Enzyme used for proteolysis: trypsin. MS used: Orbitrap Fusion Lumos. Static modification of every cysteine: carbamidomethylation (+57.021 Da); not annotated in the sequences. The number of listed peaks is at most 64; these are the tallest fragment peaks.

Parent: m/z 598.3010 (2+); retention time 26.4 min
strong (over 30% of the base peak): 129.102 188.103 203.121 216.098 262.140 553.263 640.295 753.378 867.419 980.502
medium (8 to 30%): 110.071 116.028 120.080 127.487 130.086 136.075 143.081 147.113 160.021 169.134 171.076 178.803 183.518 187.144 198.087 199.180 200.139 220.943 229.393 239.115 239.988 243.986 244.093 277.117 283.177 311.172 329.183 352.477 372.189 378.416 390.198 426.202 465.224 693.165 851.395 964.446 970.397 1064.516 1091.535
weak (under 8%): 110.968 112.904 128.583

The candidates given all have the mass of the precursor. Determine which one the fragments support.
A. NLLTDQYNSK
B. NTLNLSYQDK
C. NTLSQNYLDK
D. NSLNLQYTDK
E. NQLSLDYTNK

The answer is B, NTLNLSYQDK. In terms of matched b and y ions, the counts are 1 for A, 10 for B, 6 for C, 2 for D and 3 for E.

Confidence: 99%
What each peak is: 147.113 (y1), 262.140 (y2), 390.198 (y3), 553.263 (y4), 640.295 (y5), 753.378 (y6), 867.419 (y7), 980.502 (y8), 216.098 (b2), 329.183 (b3), 129.102 (y1-H2O), 130.086 (y1-NH3), 372.189 (y3-H2O), 1064.516 (y9-NH3), 198.087 (b2-H2O), 311.172 (b3-H2O), 426.202 (b4-NH3), 188.103 (a2), 244.093 (internal QD), 136.075 (Imm-Y)